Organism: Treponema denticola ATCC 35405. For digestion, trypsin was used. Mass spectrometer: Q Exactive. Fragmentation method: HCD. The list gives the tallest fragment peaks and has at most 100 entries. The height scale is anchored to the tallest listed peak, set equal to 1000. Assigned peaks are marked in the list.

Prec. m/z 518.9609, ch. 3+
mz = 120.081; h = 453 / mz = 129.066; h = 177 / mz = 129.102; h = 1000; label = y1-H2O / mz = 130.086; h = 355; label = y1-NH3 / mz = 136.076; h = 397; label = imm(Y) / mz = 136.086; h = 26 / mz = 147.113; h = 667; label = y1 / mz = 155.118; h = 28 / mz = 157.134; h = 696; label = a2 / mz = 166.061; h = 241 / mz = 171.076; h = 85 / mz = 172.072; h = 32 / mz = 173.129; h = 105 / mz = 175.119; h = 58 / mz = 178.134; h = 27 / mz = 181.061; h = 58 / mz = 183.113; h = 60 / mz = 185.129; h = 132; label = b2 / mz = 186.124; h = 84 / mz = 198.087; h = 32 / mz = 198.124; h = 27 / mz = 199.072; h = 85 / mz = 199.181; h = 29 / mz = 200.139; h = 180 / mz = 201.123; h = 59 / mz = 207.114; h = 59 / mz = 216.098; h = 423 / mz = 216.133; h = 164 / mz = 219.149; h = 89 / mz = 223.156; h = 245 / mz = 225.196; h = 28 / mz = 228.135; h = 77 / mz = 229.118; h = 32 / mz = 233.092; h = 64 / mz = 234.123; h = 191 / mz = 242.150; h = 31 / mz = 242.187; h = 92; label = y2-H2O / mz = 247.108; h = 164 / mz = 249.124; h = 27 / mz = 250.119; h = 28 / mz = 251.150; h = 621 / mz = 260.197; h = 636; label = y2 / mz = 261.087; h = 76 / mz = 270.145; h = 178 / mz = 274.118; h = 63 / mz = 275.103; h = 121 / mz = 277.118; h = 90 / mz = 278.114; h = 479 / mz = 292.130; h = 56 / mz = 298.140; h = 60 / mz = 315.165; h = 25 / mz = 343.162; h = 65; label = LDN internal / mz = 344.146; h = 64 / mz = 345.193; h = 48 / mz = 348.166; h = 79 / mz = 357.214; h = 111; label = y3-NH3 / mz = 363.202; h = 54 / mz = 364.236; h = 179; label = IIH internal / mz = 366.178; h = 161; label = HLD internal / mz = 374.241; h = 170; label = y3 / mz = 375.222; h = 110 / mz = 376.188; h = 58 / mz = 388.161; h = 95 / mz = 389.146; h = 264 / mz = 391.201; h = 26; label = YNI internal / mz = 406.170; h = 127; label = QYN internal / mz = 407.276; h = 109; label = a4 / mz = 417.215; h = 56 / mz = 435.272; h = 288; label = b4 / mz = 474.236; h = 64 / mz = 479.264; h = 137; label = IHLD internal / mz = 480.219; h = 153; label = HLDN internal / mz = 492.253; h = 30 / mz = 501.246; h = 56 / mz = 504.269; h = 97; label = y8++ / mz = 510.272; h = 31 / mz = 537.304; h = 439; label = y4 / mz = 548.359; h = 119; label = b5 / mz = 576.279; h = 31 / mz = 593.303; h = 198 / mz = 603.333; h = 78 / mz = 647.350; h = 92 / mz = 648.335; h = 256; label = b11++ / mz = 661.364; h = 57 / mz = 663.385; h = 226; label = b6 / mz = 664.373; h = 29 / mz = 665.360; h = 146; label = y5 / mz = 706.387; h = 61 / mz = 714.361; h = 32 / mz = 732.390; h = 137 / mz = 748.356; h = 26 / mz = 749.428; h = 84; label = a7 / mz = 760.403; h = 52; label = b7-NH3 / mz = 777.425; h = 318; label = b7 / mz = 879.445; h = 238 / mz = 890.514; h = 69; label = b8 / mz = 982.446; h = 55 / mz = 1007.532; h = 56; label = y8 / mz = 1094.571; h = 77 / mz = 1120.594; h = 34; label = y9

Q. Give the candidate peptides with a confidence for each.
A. AIIHLDNLQYNIK, firm, 99%

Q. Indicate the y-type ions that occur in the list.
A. y1, y2, y3, y4, y5, y8 and y9.

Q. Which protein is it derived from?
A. Alanine racemase (alr, Q73NQ7), residues 6 to 18.

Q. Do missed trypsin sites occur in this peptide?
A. None present.